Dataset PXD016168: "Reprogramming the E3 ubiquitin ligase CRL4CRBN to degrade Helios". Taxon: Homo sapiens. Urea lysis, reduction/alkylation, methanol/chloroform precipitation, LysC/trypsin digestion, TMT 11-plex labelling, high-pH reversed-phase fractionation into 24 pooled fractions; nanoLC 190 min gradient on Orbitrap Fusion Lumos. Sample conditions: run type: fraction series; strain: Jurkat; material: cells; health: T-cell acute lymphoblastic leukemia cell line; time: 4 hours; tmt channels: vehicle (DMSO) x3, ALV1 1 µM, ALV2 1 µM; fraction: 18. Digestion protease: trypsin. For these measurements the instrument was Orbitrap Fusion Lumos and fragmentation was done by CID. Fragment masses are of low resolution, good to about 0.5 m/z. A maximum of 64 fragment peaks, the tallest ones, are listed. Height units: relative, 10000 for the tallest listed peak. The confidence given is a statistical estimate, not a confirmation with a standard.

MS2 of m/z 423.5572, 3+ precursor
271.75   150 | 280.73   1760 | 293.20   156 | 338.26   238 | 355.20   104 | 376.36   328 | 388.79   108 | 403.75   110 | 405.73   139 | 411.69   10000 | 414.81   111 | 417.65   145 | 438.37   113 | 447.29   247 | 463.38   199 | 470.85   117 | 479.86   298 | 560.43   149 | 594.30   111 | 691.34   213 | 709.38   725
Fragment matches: 376.36 -> y_1; 280.73 -> y_3^2; 338.26 -> y_4^2; 594.30 -> b_5; 709.38 -> b_6; 447.29 -> b_8^2; 479.86 -> y_7-H2O^2; 691.34 -> b_6-H2O
Match: YESLTDPSK[TMT6plex] (prob. 99%)
Calculated monoisotopic mass: 1267.6499 Da
Bond coverage: 3 of 8
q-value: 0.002
Neutral mass: 1267.650 Da
Order not fixed by the main ion series: Y1-T5, P7-S8